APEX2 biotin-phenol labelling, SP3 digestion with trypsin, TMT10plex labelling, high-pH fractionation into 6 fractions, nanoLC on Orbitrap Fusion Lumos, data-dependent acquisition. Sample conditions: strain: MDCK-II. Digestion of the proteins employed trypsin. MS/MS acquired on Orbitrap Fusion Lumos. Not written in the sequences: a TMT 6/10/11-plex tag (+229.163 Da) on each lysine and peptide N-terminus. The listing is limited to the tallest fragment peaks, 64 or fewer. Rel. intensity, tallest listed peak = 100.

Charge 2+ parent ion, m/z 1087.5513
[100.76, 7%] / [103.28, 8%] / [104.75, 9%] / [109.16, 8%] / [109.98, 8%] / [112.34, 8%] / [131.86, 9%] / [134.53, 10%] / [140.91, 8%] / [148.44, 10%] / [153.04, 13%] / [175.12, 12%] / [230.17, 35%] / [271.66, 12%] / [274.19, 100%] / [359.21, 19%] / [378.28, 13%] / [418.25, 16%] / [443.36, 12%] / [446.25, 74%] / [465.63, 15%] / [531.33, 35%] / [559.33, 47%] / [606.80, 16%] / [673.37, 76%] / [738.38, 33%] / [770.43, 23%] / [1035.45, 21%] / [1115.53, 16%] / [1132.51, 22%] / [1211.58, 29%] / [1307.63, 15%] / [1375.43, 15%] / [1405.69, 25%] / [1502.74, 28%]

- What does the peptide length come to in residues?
  Residues: 17.

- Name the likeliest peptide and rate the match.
  ESLNPPPPPYDSYVDVR (99%)

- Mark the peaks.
  175.12 y1 | 230.17 whole tag | 274.19 y2 | 359.21 b1 | 418.25 a2 | 446.25 b2 | 531.33 a3 | 559.33 b3 | 673.37 b4 | 738.38 y6 | 770.43 b5 | 1307.63 y11

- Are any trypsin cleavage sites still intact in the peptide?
  Missed cleavages: none.

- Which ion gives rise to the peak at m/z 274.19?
  What appears at m/z 274.19 is y2, namely the last 2 residues (VR), charge 1+.